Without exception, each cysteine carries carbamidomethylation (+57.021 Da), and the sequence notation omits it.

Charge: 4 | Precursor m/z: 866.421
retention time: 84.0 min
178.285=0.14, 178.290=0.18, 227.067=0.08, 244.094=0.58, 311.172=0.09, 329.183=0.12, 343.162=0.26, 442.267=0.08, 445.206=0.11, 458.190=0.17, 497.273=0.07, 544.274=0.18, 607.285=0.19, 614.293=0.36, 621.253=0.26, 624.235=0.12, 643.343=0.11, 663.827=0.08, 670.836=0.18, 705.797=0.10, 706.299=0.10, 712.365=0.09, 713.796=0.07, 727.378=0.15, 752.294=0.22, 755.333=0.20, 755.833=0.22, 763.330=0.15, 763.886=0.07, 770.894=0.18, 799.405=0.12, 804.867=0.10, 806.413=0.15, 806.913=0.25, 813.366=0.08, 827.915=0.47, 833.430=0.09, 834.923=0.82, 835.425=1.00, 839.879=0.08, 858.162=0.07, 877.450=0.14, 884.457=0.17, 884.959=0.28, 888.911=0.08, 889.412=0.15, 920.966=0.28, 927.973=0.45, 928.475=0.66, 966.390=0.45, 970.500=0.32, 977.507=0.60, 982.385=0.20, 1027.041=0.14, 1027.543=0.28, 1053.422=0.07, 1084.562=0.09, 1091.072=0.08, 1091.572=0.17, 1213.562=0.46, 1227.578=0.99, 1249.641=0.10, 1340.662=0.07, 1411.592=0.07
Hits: {"DQVDYMDVSTQQVVSVGASLIPFLE(+14.02)HDDANR": "45%", "DQVDYMDVSTQQVVSVGASLIPFLEHD(+14.02)DANR": "20%", "DQVDYMDVSTQQVVSVGASLIPFLEHDD(+14.02)ANR": "20%"}
The peaks do not settle the modification site.
Taxon: Escherichia coli
Neutral mass: 3461.655 Da
Identified fragments (best match): b2-NH3 = 227.067 | b2 = 244.094 | internal GASL = 329.183 | b3 = 343.162 | internal STQQ = 445.206 | b4 = 458.190 | y10++ = 614.293 | b5 = 621.253 | y11++ = 670.836 | y12++ = 727.378 | b6 = 752.294 | y13++ = 770.894 | y14++ = 806.413 | y14++ 13C = 806.913 | y15++ = 834.923 | y15++ 13C = 835.425 | y16++ = 884.457 | y16++ 13C = 884.959 | y17++ = 927.973 | y17++ 13C = 928.475 | b8 = 966.390 | y18++ = 977.507 | y19++ = 1027.041 | y19++ 13C = 1027.543 | b9 = 1053.422 | y20++ = 1091.072 | y20++ 13C = 1091.572 | y10 = 1227.578 | y11 = 1340.662

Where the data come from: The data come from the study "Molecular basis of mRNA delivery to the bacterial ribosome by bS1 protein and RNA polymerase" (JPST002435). Species sampled: Escherichia coli. Sample details: fraction: peptide SEC fraction 6. The enzyme used for digestion was trypsin. Setup: Orbitrap Fusion Lumos, HCD.